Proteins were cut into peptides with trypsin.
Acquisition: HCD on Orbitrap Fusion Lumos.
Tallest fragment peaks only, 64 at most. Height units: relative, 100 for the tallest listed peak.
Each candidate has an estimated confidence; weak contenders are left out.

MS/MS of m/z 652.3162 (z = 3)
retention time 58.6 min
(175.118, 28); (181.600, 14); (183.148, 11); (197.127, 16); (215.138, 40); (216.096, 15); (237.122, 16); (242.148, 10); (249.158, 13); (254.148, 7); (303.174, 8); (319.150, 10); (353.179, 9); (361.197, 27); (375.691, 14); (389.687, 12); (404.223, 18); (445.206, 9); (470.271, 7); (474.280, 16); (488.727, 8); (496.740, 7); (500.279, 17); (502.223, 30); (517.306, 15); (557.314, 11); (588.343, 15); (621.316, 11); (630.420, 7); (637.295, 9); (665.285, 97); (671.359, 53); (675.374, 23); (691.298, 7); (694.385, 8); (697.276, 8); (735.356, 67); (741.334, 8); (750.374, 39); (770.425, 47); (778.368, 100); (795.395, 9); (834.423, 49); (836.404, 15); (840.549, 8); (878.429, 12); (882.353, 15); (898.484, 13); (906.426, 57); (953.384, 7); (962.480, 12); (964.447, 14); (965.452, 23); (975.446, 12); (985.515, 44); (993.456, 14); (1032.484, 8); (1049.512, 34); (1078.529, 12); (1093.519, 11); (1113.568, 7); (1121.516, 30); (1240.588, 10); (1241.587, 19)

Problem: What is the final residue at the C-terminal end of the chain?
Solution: Arginine (R).

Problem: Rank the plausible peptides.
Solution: SREEYLQSQVNM(ox)LWR [0.99]

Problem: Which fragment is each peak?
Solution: 175.118 (y1), 216.096 (int(QS)), 242.148 (int(LQ)), 361.197 (y2), 389.687 (b6++), 445.206 (b7-NH3++), 474.280 (y3), 502.223 (b4), 557.314 (y4-CH4SO), 621.316 (y4), 637.295 (a5), 665.285 (b5), 671.359 (y5-CH4SO), 735.356 (y5), 741.334 (b12++), 750.374 (a6), 770.425 (y6-CH4SO), 778.368 (b6), 834.423 (y6), 878.429 (a7), 898.484 (y7-CH4SO), 906.426 (b7), 962.480 (y7), 975.446 (b8-H2O), 985.515 (y8-CH4SO), 993.456 (b8), 1032.484 (y8-NH3), 1049.512 (y8), 1093.519 (a9), 1113.568 (y9-CH4SO), 1121.516 (b9)

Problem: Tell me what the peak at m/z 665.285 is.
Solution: The peak at m/z 665.285 is the ion b5, which here means the first 5 residues (SREEY), charge 1+.

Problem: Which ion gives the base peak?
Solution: Ion: b6. m/z: 778.368. Corresponds to the first 6 residues (SREEYL), charge 1+.